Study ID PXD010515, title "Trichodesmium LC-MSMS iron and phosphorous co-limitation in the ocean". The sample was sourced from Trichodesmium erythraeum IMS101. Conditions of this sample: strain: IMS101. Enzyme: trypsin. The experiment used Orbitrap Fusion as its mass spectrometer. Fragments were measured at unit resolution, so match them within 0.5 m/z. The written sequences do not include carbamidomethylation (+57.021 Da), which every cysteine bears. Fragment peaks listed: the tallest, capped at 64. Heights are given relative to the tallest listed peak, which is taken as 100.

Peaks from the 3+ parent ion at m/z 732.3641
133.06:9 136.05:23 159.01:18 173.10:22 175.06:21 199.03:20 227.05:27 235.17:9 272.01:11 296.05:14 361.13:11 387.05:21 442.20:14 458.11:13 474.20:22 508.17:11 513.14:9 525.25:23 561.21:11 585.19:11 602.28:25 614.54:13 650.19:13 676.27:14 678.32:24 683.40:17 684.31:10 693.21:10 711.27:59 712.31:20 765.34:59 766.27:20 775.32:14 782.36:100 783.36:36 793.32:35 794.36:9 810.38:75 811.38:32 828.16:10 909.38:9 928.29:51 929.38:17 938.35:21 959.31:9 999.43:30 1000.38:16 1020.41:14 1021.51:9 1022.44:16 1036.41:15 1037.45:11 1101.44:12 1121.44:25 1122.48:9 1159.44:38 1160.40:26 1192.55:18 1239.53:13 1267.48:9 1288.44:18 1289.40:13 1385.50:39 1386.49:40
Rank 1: RPTGIWVPECAYYQGLER (prob. 99%)
Chemical formula: C99H147N27O28S
Precursor error: +3.4 ppm
Cleavages seen: 12 of 17
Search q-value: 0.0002
Protein: Glycoside hydrolase, family 57 (Tery_0045, Q11AB3)
Residues: 181-198
Precursor neutral mass: 2194.070 Da
Residues whose order the peaks leave open: P2-I5, G15-E17
Peak identities:
133.06 9 unknown
136.05 23 imm(Y)
159.01 18 imm(W)
173.10 22 unknown
175.06 21 y1
199.03 20 unknown
227.05 27 unknown
235.17 9 unknown
272.01 11 unknown
296.05 14 unknown
361.13 11 unknown
387.05 21 unknown
442.20 14 unknown
458.11 13 unknown
474.20 22 y4
508.17 11 b5-NH3
513.14 9 unknown
525.25 23 b5
561.21 11 unknown
585.19 11 y5-NH3
602.28 25 y5
614.54 13 unknown
650.19 13 unknown
676.27 14 unknown
678.32 24 unknown
683.40 17 unknown
684.31 10 unknown
693.21 10 y11^2
711.27 59 b6
712.31 20 b6 M+1
765.34 59 y6
766.27 20 y6 M+1
775.32 14 unknown
782.36 100 a7
783.36 36 unknown
793.32 35 b7-NH3
794.36 9 b7-NH3 M+1
810.38 75 b7
811.38 32 b7 M+1
828.16 10 unknown
909.38 9 unknown
928.29 51 y7
929.38 17 y7 M+1
938.35 21 unknown
959.31 9 unknown
999.43 30 y8
1000.38 16 y8 M+1
1020.41 14 y17^2
1021.51 9 unknown
1022.44 16 unknown
1036.41 15 b9
1037.45 11 b9 M+1
1101.44 12 unknown
1121.44 25 unknown
1122.48 9 unknown
1159.44 38 y9
1160.40 26 y9 M+1
1192.55 18 unknown
1239.53 13 unknown
1267.48 9 b11
1288.44 18 y10
1289.40 13 y10 M+1
1385.50 39 y11
1386.49 40 y11 M+1